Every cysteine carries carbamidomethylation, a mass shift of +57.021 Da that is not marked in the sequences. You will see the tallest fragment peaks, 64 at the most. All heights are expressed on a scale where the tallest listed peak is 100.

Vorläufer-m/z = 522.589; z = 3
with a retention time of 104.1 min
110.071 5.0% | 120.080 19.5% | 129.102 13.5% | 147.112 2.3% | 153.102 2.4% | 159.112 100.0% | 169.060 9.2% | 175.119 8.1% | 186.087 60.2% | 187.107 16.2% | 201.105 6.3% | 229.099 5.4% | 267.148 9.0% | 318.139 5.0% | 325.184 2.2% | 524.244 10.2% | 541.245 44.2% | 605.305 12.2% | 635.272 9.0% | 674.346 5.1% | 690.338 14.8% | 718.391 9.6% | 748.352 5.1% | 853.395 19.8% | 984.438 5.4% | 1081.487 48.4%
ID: SVGQIPMYYNHTR
Match probability: 99%
Lower-ranked matches: none
Modified residues: none | Molecular formula: C69H104N20O20S | Share of listed intensity explained: 74% | Cleavages seen: 6 of 12 | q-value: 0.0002 | Protein match: Periplasmic beta-glucosidase (bglX, Q88N13) | Residues: 600-612 | Taxon: Pseudomonas putida | Neutral mass: 1564.745 Da | Residues whose order the peaks leave open: S1-V2, G3-I5, Y9-T12
Annotation: 110.07: imm. H | 159.11: a2 | 175.12: y1 | 186.09: int GQ | 187.11: b2 | 201.11: int PM-CO | 229.10: int PM | 541.25: y8²⁺ | 690.34: y5 | 853.40: y6 | 984.44: y7 | 1081.49: y8

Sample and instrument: Sample from Pseudomonas putida KT2440. Sample details: strain: PaW85 (KT2440 isogenic); material: whole cells; genotype: truA deletion; medium: M9 glucose + casamino acids; time: mid-log phase. The digestion used trypsin. What were the spectra measured on? LTQ Orbitrap XL.